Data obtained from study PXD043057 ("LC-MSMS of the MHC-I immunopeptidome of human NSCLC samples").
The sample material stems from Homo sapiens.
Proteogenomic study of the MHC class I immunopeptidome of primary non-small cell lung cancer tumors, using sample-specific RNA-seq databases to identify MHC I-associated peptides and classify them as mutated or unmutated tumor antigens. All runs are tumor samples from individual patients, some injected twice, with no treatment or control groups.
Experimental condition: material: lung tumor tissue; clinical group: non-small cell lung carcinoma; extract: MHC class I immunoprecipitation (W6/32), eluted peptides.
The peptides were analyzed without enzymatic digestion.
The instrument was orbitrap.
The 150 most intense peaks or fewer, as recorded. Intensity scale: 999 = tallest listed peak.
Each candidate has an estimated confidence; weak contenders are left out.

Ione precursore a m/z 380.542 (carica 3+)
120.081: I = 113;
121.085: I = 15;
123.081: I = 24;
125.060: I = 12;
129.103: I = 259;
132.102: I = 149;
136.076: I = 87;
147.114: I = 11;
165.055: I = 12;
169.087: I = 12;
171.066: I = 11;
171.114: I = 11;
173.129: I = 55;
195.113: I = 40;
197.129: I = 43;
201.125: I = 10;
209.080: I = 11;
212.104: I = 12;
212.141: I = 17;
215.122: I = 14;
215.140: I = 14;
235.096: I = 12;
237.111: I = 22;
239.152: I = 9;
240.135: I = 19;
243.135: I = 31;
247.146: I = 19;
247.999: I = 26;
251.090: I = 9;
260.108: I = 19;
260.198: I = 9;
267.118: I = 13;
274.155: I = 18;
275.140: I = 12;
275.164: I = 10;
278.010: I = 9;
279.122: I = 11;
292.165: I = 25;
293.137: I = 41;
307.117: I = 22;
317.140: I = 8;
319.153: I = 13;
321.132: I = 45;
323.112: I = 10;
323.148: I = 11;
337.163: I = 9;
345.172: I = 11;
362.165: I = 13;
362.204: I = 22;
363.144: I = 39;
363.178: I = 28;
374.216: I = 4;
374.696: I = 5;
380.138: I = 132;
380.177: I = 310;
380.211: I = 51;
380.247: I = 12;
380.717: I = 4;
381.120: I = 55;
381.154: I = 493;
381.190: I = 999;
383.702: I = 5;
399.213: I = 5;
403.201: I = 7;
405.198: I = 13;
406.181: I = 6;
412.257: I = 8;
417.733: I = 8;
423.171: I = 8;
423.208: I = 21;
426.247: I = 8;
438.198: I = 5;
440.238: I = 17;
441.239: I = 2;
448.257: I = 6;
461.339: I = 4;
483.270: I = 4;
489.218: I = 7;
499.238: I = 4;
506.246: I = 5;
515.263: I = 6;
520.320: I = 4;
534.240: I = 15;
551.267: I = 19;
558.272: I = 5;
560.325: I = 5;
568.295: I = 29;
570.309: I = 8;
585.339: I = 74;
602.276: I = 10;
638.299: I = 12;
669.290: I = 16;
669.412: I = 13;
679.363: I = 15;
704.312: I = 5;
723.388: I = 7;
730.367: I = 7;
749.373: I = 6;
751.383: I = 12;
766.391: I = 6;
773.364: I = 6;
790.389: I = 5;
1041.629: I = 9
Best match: KYMQKSLEL
How sure: 99%
Mods: none
Molecular formula: C51H86N12O15S
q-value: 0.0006
Source protein: Tetratricopeptide repeat protein 14 (TTC14, Q96N46)
Position in protein: 427-435
Observed mass: 1138.604 Da
Assignments:
132.10 y1+
136.08 Y immonium
243.14 y2-H2O+
292.17 b2+
423.21 b3+
551.27 b4+
274.16 b2-H2O+
440.24 b7++
679.36 b5+
534.24 b4-NH3+
405.20 b3-H2O+
212.10 b3++
275.14 b2-NH3+
570.31 precursor++
423.17 int(YMQ)
766.39 b6+
406.18 b3-NH3+
749.37 b6-NH3+
374.70 b6-H2O++
383.70 b6++